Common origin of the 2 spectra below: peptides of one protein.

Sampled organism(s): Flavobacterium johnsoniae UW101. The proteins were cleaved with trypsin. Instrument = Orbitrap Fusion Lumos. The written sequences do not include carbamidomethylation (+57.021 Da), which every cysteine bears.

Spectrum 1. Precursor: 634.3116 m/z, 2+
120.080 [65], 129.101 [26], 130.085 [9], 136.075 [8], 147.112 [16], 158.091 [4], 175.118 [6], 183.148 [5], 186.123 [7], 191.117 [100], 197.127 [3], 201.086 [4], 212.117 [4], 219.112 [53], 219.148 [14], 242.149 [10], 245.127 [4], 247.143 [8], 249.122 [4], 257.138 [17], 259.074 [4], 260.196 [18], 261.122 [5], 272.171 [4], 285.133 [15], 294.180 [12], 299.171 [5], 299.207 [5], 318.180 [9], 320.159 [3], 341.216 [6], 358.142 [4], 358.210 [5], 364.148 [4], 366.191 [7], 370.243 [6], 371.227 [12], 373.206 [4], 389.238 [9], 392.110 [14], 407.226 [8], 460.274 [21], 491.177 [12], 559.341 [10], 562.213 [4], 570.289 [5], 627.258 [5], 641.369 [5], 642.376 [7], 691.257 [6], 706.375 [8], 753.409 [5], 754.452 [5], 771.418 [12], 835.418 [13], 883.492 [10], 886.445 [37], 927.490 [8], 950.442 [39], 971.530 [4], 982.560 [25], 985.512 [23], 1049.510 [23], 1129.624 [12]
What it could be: {"AFVDEM(+15.99)VAELK": 0.99}
Assignments:
120.080 [65] "imm F", 129.101 [26] "y1-H2O", 130.085 [9] "y1-NH3", 136.075 [8] "none", 147.112 [16] "y1", 158.091 [4] "none", 175.118 [6] "none", 183.148 [5] "none", 186.123 [7] "none", 191.117 [100] "a2", 197.127 [3] "none", 201.086 [4] "internal AE", 212.117 [4] "none", 219.112 [53] "b2", 219.148 [14] "internal FV-CO", 242.149 [10] "none", 245.127 [4] "none", 247.143 [8] "internal FV", 249.122 [4] "none", 257.138 [17] "none", 259.074 [4] "none", 260.196 [18] "y2", 261.122 [5] "none", 272.171 [4] "none", 285.133 [15] "none", 294.180 [12] "none", 299.171 [5] "none", 299.207 [5] "none", 318.180 [9] "b3", 320.159 [3] "none", 341.216 [6] "none", 358.142 [4] "none", 358.210 [5] "none", 364.148 [4] "none", 366.191 [7] "none", 370.243 [6] "none", 371.227 [12] "y3-H2O", 373.206 [4] "none", 389.238 [9] "y3", 392.110 [14] "internal DEM(+15.99)", 407.226 [8] "none", 460.274 [21] "y4", 491.177 [12] "internal VDEM(+15.99)", 559.341 [10] "y5", 562.213 [4] "none", 570.289 [5] "none", 627.258 [5] "none", 641.369 [5] "none", 642.376 [7] "y6-CH4SO", 691.257 [6] "none", 706.375 [8] "y6", 753.409 [5] "none", 754.452 [5] "none", 771.418 [12] "y7-CH4SO", 835.418 [13] "y7", 883.492 [10] "none", 886.445 [37] "y8-CH4SO", 927.490 [8] "none", 950.442 [39] "y8", 971.530 [4] "none", 982.560 [25] "none", 985.512 [23] "y9-CH4SO", 1049.510 [23] "y9", 1129.624 [12] "none"

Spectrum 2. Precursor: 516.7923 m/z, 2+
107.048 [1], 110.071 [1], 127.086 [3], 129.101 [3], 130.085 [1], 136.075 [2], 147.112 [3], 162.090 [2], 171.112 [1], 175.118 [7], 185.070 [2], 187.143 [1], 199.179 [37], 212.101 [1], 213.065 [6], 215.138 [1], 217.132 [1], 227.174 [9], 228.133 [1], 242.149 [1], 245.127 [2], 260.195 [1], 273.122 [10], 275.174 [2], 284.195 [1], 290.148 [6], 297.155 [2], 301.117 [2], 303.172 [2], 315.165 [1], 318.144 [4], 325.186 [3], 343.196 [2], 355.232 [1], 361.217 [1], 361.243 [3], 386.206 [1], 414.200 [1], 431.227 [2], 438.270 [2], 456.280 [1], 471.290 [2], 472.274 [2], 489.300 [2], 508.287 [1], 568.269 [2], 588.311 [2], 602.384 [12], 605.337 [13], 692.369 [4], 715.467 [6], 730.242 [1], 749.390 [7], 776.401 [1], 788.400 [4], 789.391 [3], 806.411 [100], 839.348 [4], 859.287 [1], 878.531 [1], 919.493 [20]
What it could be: {"ILGGSPFSVR": 0.99}
Assignments:
107.048 [1] "none", 110.071 [1] "none", 127.086 [3] "none", 129.101 [3] "none", 130.085 [1] "none", 136.075 [2] "none", 147.112 [3] "none", 162.090 [2] "none", 171.112 [1] "internal LG", 175.118 [7] "y1", 185.070 [2] "none", 187.143 [1] "none", 199.179 [37] "a2", 212.101 [1] "none", 213.065 [6] "none", 215.138 [1] "none", 217.132 [1] "internal PF-CO", 227.174 [9] "b2", 228.133 [1] "internal LGG", 242.149 [1] "none", 245.127 [2] "internal PF", 260.195 [1] "none", 273.122 [10] "none", 275.174 [2] "none", 284.195 [1] "b3", 290.148 [6] "none", 297.155 [2] "none", 301.117 [2] "none", 303.172 [2] "y5++", 315.165 [1] "internal LGGS", 318.144 [4] "none", 325.186 [3] "none", 343.196 [2] "none", 355.232 [1] "none", 361.217 [1] "y3", 361.243 [3] "none", 386.206 [1] "none", 414.200 [1] "none", 431.227 [2] "internal PFSV", 438.270 [2] "none", 456.280 [1] "none", 471.290 [2] "none", 472.274 [2] "none", 489.300 [2] "none", 508.287 [1] "y4", 568.269 [2] "none", 588.311 [2] "y5-NH3", 602.384 [12] "none", 605.337 [13] "y5", 692.369 [4] "y6", 715.467 [6] "none", 730.242 [1] "none", 749.390 [7] "y7", 776.401 [1] "none", 788.400 [4] "y8-H2O", 789.391 [3] "y8-NH3", 806.411 [100] "y8", 839.348 [4] "none", 859.287 [1] "none", 878.531 [1] "none", 919.493 [20] "y9"

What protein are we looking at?
GMP synthase [glutamine-hydrolyzing] (guaA, A5FHB4).

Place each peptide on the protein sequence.
ILGGSPFSVR (48-57), AFVDEMVAELK (198-208).

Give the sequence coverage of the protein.
21 of the 509 residues, or 4%.